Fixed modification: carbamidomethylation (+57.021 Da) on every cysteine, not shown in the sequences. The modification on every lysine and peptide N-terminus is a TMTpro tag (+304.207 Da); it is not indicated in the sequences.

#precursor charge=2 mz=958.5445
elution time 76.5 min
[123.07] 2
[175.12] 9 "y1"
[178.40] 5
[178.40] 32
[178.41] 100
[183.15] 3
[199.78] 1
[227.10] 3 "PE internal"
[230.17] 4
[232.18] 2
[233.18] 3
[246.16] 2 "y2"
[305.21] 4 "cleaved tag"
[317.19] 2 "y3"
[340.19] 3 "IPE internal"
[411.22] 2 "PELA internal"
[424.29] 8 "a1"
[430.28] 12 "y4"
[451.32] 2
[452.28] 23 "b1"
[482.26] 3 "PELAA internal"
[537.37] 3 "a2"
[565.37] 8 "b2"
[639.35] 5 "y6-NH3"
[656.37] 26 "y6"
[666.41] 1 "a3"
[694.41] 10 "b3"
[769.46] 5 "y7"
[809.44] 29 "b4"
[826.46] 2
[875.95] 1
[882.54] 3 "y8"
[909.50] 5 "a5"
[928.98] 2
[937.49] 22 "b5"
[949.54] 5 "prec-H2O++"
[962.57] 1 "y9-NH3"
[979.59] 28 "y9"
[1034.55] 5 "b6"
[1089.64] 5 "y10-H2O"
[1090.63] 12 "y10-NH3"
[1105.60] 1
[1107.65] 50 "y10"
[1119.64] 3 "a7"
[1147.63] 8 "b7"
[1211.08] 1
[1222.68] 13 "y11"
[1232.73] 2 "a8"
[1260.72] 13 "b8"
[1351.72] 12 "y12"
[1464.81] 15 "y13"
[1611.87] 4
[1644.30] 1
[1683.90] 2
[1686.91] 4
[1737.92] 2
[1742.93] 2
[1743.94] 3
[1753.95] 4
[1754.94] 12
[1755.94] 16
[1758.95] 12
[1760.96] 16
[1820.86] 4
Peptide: FLEDQPIIPELAAR, very strong
Mods: only the fixed ones | Molecular formula: C82[13C]7H143N19[15N]2O25 | Mass error: +0.3 ppm | Bond coverage: 12 of 13 | Neutral mass: 1915.074 Da | Order not fixed by the main ion series: P9-E10

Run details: The sample was sourced from Homo sapiens. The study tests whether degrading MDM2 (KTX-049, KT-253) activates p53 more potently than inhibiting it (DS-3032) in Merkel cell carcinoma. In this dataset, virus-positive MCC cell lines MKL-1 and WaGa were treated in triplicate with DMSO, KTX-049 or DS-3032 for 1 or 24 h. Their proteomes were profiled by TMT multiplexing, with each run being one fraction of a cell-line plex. Digestion enzyme: trypsin. Fragmentation: HCD; instrument: Orbitrap Fusion Lumos.